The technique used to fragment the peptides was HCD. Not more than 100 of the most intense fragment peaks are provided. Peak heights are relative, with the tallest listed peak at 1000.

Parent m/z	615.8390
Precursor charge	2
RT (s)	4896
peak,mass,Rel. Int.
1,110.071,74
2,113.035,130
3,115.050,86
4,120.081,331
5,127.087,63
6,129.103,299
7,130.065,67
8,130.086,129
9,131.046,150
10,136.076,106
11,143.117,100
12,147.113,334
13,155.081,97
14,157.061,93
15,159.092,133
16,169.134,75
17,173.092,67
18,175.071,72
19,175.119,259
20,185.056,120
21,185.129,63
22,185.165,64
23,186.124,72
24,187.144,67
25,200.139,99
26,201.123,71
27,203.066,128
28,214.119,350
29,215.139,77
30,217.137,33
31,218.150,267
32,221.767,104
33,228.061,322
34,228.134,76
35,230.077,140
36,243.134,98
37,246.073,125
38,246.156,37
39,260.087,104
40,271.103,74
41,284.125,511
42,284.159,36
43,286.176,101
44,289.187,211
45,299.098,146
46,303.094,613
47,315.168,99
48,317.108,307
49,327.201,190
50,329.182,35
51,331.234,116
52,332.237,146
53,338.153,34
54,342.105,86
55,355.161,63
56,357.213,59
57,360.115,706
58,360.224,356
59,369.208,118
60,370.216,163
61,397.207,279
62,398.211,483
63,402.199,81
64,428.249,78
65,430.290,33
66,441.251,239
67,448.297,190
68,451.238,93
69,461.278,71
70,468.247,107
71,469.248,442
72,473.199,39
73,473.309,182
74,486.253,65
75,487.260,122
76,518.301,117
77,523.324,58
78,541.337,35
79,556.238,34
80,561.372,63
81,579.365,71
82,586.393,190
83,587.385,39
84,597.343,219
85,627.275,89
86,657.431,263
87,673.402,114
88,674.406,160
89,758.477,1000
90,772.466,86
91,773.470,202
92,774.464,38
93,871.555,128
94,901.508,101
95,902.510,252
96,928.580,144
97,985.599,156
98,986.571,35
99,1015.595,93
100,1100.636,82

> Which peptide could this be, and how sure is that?
1. [Carbamyl]-SDGGITALIAAAK [99%]

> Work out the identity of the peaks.
758.477 y8
360.115 b4
303.094 b3
360.224 y4
214.119 int(AAA)
147.113 y1
228.061 b2-H2O
129.103 y1-H2O
218.150 y2
657.431 y7
289.187 y3
586.393 y6
327.201 int(IAAA)
473.309 y5
985.599 y11
131.046 b1
928.580 y10
230.077 int(DGG)
130.086 y1-NH3
871.555 y9
246.073 b2
286.176 int(ITA)
200.139 y2-H2O
627.275 b7-H2O
342.105 b4-H2O
1100.636 y12
228.134 int(GGI)
201.123 y2-NH3
473.199 b5
329.182 int(GGIT)
556.238 b6-H2O

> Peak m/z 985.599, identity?
m/z 985.599 is due to y11, that is, the last 11 residues (GGITALIAAAK), charge 1+.

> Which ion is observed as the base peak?
m/z 758.477, ion y8, the last 8 residues (TALIAAAK), charge 1+.